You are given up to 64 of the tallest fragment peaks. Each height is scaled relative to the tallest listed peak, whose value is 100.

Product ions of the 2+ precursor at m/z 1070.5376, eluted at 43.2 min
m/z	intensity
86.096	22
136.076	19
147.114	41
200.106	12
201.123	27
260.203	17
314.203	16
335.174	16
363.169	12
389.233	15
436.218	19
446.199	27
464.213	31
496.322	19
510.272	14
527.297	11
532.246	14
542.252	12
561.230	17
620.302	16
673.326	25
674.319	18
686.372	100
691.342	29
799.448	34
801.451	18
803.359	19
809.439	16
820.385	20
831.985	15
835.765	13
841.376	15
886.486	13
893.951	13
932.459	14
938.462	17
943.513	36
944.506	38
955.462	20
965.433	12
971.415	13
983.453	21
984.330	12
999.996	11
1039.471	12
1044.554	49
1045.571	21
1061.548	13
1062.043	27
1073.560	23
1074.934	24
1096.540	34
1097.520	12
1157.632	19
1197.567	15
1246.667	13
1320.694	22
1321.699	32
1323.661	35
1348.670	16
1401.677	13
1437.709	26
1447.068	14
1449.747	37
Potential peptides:
1. AAGYTNIEYLTGSLPEAELK | tentative
2. AAGYTNIEYLTGSIPEAELK | tentative
The I/L forms fit the peaks equally well.
Measured neutral mass: 2139.061 Da
Annotation (best match): 147.11 is y1, 389.23 is y3, 686.37 is y6, 799.45 is y7, 886.49 is y8, 943.51 is y9, 1044.55 is y10, 1157.63 is y11, 1320.69 is y12, 1449.75 is y13, 200.11 is b3, 363.17 is b4, 464.21 is b5, 691.34 is b7, 820.39 is b8, 983.45 is b9, 1096.54 is b10, 1197.57 is b11, 446.20 is b5-H2O, 561.23 is b6-NH3, 673.33 is b7-H2O, 674.32 is b7-NH3, 803.36 is b8-NH3, 965.43 is b9-H2O, 1437.71 is b14-NH3, 335.17 is a4, 436.22 is a5, 1061.55 is p-H2O^2+, 1062.04 is p-NH3^2+, 201.12 is SL internal, 86.10 is immonium L/I, 136.08 is immonium Y, 1321.70 is y12 M+1

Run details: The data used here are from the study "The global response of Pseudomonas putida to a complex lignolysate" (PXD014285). The analysed material came from Pseudomonas putida KT2440. Experimental condition: strain: KT2440; material: cell pellet; time: 10 hours. The digesting enzyme was trypsin. Measured on 6550 iFunnel Q-TOF LC/MS.